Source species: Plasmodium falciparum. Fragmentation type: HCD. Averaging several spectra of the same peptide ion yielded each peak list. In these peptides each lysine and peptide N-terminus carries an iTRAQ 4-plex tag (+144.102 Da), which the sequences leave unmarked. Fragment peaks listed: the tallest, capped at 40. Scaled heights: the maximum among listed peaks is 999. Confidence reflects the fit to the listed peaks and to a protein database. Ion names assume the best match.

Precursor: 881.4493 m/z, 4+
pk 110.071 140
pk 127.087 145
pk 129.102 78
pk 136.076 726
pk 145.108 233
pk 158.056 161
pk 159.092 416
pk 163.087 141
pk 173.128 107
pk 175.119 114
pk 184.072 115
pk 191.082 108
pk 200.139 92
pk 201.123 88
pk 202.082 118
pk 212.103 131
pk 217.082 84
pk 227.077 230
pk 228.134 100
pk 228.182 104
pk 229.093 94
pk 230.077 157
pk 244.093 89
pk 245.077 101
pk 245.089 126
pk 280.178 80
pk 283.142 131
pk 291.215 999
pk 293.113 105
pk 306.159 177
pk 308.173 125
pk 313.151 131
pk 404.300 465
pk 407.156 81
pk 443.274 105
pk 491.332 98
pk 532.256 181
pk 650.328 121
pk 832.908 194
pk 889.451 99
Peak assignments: y1 +K at 291.215, y2 +I at 404.300, y3 +S at 491.332, b1 +Y at 308.173, b4 +IND at 650.328, b11^2+ at 832.908, b12^2+ +I at 889.451, a1 at 280.178, SI-28 internal at 173.128, NS-18 internal at 184.072, IN-28 internal at 200.139, SI internal at 201.123, NS internal at 202.082, IN internal at 228.134, NN internal at 229.093, ND internal at 230.077, imm. Y at 136.076, imm. W at 159.092, cleaved tag at 145.108
Rank 1: YINDSYVDYKDIVIGNDLWNDNNSIK
Confidence: 90%
Mods: only the fixed ones | Elemental formula: C150[13C]9H240N37[15N]3O50 | Calculated monoisotopic mass: 3521.7680 Da | Order taken from the database: I2-D4, S5-D11, V13-N23